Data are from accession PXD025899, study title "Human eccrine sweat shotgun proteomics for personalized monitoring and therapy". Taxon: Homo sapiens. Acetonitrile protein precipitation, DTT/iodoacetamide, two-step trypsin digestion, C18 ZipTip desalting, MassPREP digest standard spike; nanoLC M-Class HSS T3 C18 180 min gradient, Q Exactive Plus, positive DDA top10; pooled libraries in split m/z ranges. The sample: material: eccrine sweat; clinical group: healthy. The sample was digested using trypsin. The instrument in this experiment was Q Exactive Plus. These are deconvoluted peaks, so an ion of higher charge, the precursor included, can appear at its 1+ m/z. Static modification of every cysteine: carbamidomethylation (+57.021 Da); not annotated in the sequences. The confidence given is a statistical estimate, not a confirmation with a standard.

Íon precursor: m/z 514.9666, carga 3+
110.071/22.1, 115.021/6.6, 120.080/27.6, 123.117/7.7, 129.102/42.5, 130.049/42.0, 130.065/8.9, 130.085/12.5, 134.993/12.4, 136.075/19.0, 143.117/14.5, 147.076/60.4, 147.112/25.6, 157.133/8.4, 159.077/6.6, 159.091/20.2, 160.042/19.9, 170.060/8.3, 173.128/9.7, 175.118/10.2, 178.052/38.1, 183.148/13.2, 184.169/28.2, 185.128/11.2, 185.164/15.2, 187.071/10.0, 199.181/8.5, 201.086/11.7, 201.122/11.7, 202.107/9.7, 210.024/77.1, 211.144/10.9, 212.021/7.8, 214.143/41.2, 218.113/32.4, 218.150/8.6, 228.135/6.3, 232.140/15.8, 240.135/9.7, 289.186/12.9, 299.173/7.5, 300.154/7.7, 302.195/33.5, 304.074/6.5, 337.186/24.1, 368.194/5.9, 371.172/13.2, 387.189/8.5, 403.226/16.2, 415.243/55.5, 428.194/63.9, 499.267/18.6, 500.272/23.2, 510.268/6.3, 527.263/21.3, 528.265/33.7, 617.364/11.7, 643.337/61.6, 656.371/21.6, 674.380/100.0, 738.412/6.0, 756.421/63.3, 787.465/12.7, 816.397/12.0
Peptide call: KQSLGELIGTLNAAK [0.99]
Mods: none
Molecular formula: C67H119N19O22
Calculated monoisotopic mass: 1541.8777 Da
Precursor mass error: +0.2 ppm
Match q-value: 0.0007
Source protein: Triosephosphate isomerase (TPI1, P60174)
Residues: 19-33
Protein's organism: Homo sapiens
Observed mass: 1541.878 Da
Order not fixed by the main ion series: K1-E6, T10-L11
Fragment matches: 120.080: b2-18(2+); 129.102: y1-18; 130.085: y1-17; 147.112: y1; 201.122: y2-17; 218.150: y2; 240.135: b2-17; 289.186: y3; 299.173: internal LNA; 300.154: internal LGE; 403.226: y4; 617.364: y6; 643.337: b6; 656.371: y7-18; 674.380: y7; 738.412: b7-18; 756.421: b7; 787.465: y8